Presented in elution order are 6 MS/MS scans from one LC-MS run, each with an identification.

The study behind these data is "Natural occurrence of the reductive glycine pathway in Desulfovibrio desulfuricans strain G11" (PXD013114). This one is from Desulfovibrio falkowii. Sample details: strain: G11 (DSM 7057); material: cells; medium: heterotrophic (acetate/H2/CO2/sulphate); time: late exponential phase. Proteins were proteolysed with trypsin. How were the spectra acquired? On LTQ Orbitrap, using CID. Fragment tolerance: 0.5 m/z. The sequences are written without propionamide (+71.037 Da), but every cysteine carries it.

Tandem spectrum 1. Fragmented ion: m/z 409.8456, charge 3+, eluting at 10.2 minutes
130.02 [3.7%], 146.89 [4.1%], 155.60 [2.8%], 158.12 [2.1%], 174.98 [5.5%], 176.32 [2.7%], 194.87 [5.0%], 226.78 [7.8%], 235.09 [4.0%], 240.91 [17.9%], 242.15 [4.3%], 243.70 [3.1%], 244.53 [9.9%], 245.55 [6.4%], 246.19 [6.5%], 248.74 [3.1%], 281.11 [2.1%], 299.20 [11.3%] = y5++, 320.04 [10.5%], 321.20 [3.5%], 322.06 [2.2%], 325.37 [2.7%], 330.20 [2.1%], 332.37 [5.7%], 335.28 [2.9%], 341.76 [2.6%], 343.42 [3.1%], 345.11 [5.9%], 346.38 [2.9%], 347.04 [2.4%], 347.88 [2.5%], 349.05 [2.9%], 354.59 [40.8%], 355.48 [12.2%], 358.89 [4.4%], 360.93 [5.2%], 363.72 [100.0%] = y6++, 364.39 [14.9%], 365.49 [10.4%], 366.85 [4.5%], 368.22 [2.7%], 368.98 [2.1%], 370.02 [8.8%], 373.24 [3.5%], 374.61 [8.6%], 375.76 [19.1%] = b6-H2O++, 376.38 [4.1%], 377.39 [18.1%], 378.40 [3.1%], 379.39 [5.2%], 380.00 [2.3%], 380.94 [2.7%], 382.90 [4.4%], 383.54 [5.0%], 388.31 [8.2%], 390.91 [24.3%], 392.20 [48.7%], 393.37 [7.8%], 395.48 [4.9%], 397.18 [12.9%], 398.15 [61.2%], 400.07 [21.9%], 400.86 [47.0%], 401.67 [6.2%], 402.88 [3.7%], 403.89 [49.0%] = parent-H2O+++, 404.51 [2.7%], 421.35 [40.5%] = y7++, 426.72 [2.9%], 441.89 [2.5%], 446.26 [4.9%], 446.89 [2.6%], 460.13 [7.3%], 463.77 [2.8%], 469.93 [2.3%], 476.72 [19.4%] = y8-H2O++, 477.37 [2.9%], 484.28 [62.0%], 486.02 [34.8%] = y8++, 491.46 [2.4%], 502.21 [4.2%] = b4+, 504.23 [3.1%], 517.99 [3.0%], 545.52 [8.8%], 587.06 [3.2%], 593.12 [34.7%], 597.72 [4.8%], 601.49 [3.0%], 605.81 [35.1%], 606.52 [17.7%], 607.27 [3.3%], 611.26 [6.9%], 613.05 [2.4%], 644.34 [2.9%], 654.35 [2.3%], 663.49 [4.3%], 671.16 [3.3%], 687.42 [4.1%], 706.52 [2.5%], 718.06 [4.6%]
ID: QEEDEHLRGD
Match confidence: 98%
PTMs: none | Neutral mass: 1226.515 Da

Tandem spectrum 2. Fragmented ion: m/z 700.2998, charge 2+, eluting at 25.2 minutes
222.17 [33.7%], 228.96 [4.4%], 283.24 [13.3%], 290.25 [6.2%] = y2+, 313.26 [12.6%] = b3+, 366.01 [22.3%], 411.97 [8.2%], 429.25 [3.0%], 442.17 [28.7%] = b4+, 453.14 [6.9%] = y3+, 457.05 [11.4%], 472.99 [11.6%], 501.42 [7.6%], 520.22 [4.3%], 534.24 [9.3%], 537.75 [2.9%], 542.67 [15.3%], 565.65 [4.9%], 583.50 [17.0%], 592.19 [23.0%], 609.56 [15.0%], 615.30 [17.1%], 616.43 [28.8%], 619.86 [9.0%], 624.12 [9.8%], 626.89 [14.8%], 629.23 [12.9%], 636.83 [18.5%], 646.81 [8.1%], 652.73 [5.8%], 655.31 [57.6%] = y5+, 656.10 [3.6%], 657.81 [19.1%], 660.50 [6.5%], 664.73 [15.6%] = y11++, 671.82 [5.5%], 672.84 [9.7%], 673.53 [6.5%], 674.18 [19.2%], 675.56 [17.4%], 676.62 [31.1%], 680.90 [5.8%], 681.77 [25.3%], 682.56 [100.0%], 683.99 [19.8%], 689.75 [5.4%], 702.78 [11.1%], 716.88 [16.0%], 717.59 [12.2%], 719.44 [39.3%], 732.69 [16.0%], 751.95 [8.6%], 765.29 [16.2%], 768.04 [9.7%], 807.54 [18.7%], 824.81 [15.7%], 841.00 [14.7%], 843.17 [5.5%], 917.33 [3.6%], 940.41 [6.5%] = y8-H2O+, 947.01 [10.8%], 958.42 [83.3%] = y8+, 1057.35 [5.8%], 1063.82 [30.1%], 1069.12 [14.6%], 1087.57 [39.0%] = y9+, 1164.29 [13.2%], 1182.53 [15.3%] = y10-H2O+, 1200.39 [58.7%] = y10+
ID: AQIEDSTSDYDR
Match confidence: 99%
PTMs: none | Neutral mass: 1398.585 Da

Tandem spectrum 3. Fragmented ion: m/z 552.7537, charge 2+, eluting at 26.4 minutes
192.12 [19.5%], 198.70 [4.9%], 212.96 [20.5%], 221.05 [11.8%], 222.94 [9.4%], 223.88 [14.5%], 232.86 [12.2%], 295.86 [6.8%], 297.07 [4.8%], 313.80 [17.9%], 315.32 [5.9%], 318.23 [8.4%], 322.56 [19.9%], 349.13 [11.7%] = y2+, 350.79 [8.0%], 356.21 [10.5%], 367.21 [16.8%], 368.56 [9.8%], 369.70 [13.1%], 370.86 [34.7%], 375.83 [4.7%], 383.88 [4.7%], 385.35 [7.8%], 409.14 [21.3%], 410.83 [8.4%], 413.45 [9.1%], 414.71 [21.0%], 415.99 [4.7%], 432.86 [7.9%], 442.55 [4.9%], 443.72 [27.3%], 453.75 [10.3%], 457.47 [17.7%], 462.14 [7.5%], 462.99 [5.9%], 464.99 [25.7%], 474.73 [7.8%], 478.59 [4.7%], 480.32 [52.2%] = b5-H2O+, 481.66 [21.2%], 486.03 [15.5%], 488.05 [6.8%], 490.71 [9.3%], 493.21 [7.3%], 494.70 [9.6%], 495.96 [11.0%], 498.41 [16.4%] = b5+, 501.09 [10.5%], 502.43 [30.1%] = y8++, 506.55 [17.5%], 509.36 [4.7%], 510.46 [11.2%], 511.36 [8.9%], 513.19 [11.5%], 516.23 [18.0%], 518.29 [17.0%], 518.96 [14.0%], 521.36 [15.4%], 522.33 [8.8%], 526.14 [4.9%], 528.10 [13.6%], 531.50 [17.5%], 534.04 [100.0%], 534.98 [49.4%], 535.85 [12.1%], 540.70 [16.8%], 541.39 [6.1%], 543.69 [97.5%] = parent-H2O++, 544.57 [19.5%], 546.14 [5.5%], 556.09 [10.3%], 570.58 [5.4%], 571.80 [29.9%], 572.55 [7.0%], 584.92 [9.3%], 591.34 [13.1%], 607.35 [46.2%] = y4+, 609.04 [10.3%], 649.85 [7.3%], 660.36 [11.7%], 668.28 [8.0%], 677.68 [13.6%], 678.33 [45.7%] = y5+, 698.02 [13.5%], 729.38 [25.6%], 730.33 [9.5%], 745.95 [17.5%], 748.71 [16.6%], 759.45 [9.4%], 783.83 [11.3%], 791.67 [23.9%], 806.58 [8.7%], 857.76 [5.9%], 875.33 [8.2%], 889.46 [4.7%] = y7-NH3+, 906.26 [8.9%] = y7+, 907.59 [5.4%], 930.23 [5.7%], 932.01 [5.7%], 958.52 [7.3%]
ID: TPDLAEECR
Match confidence: 99%
PTMs: only the fixed ones | Neutral mass: 1103.493 Da

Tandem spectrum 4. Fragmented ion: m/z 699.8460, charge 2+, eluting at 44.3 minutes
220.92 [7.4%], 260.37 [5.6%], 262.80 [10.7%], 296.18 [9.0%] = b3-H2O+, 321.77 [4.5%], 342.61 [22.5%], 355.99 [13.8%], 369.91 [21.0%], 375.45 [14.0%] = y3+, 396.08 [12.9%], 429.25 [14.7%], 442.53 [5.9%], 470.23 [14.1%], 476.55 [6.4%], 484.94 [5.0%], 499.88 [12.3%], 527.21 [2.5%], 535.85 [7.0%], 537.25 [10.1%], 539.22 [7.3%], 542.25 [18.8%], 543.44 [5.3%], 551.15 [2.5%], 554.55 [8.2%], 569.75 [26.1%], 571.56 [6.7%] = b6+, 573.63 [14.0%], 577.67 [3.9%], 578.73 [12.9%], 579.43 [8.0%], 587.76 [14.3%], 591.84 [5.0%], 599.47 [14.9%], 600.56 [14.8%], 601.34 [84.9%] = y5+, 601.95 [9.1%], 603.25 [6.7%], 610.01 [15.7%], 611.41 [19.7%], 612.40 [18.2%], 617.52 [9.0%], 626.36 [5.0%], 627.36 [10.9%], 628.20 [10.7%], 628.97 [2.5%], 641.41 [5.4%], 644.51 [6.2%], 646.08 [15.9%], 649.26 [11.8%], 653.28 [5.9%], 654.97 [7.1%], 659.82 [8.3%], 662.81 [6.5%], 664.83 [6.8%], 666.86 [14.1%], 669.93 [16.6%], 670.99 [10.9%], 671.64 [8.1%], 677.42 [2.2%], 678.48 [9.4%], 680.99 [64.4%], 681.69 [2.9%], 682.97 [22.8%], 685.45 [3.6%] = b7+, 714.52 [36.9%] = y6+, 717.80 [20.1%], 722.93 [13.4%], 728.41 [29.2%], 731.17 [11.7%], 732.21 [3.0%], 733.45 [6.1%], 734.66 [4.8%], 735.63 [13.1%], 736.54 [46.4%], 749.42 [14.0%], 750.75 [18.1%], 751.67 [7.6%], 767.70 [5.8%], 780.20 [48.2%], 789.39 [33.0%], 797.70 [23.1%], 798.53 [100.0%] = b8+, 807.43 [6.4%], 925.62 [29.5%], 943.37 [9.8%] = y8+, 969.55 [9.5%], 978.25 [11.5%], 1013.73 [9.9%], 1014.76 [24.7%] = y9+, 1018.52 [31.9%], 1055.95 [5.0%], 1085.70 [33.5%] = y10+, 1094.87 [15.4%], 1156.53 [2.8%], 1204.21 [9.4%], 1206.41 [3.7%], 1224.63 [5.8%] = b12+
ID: EIAAADNIPEAER
Match confidence: 99%
PTMs: none | Neutral mass: 1397.677 Da

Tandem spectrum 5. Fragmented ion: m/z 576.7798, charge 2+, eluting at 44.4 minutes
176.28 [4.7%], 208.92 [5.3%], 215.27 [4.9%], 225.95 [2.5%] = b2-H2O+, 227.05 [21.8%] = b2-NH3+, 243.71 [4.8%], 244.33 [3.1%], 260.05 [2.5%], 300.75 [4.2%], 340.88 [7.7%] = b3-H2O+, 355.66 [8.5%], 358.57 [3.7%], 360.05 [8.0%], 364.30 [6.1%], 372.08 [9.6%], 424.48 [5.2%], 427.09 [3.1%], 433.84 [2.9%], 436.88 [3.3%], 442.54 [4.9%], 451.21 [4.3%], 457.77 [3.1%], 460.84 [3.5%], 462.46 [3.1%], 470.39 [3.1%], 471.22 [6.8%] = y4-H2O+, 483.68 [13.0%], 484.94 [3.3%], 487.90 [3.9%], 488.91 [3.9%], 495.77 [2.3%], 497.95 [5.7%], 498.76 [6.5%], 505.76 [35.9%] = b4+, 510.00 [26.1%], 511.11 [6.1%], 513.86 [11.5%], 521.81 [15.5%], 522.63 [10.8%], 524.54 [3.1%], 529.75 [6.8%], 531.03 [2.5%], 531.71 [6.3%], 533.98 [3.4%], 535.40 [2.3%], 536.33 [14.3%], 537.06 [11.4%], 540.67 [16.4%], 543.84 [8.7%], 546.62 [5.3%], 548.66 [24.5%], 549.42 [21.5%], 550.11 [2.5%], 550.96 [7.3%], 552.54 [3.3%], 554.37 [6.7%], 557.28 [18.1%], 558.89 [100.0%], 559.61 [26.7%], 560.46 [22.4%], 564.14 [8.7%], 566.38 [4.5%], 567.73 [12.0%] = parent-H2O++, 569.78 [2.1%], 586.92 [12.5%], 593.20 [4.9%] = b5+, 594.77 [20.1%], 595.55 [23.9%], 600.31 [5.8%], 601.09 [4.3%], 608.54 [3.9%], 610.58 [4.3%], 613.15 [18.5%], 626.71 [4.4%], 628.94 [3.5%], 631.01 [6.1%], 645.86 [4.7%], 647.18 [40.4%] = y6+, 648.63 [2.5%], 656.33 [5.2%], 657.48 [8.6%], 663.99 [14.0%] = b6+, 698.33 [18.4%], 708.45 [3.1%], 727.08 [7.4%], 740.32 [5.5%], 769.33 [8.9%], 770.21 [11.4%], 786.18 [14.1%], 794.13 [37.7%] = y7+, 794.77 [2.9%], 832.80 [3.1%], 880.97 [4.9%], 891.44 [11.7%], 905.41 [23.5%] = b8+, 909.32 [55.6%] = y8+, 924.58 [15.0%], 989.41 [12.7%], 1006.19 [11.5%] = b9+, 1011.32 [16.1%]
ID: DQDFSAQLTK
Match confidence: 99%
PTMs: none | Neutral mass: 1151.545 Da

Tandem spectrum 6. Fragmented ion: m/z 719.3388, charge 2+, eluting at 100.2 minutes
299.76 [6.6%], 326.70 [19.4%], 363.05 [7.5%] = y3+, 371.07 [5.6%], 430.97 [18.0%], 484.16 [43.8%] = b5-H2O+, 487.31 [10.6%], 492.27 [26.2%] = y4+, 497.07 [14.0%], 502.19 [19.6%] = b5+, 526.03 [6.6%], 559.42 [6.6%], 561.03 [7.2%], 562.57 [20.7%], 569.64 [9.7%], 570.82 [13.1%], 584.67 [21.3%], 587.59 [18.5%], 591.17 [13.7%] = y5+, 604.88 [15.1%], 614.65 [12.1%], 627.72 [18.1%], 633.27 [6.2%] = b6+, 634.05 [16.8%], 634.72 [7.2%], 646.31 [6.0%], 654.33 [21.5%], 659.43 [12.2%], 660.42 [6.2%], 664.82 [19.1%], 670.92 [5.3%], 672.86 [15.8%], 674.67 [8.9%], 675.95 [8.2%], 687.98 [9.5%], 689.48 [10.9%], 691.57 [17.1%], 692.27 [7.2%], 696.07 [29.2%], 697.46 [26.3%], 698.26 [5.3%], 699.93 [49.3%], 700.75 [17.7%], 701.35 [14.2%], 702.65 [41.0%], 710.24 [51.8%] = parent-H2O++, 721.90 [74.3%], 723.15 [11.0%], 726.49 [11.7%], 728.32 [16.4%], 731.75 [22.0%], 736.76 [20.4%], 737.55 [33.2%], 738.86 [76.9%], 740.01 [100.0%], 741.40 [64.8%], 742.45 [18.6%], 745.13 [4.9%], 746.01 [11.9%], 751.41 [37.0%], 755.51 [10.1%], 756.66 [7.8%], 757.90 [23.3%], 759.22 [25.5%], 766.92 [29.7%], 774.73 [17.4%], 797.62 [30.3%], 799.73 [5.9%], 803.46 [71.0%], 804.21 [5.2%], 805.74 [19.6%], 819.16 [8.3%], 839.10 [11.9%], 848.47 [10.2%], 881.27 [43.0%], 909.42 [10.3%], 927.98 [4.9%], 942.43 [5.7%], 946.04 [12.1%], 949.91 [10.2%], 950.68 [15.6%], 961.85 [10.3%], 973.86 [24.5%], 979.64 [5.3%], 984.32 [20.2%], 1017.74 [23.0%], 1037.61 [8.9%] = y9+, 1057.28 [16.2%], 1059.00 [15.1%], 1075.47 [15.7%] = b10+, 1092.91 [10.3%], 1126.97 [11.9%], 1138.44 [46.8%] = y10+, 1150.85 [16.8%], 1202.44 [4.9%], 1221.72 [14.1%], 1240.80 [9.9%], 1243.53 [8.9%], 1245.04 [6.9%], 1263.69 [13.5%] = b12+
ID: GLETTMDVVEGMR
Match confidence: 90%
PTMs: none | Neutral mass: 1436.663 Da